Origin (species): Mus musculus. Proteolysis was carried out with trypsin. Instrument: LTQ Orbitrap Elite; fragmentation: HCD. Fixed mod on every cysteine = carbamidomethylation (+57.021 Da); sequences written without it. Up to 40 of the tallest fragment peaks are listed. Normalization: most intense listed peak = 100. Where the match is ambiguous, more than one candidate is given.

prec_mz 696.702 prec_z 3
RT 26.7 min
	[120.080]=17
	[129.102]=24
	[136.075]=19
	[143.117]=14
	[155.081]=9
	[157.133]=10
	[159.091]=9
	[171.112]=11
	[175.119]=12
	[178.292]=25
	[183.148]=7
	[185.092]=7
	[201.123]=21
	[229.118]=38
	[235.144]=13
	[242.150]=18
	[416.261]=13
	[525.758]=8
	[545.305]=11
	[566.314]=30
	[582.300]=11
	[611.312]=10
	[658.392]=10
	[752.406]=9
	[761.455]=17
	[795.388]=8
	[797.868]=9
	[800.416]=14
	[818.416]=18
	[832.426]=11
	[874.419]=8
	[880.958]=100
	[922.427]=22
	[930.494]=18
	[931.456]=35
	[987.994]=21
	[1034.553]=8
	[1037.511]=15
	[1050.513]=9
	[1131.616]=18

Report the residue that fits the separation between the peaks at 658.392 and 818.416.
That is a gap of 160.024, so it matches cysteine (C) with carbamidomethylation (residue mass 160.031).

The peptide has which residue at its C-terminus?
R, arginine.

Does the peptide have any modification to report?
No, nothing to report.

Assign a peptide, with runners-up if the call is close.
IDVPANRYDLLCLEGLAR [0.99]

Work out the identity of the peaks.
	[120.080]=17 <none>
	[129.102]=24 <none>
	[136.075]=19 <imm(Y)>
	[143.117]=14 <int GL-CO>
	[155.081]=9 <none>
	[157.133]=10 <none>
	[159.091]=9 <none>
	[171.112]=11 <int GL>
	[175.119]=12 <y1>
	[178.292]=25 <none>
	[183.148]=7 <none>
	[185.092]=7 <none>
	[201.123]=21 <a2>
	[229.118]=38 <b2>
	[235.144]=13 <none>
	[242.150]=18 <int GLA>
	[416.261]=13 <y4>
	[525.758]=8 <none>
	[545.305]=11 <y5>
	[566.314]=30 <none>
	[582.300]=11 <none>
	[611.312]=10 <none>
	[658.392]=10 <y6>
	[752.406]=9 <none>
	[761.455]=17 <none>
	[795.388]=8 <none>
	[797.868]=9 <none>
	[800.416]=14 <y7-H2O>
	[818.416]=18 <y7>
	[832.426]=11 <y14^2+>
	[874.419]=8 <none>
	[880.958]=100 <y15^2+>
	[922.427]=22 <none>
	[930.494]=18 <y16^2+>
	[931.456]=35 <none>
	[987.994]=21 <y17^2+>
	[1034.553]=8 <none>
	[1037.511]=15 <none>
	[1050.513]=9 <none>
	[1131.616]=18 <none>

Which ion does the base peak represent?
The peak at m/z 880.958 is the ion y15^2+, which here means the last 15 residues (PANRYDLLCLEGLAR), charge 2+.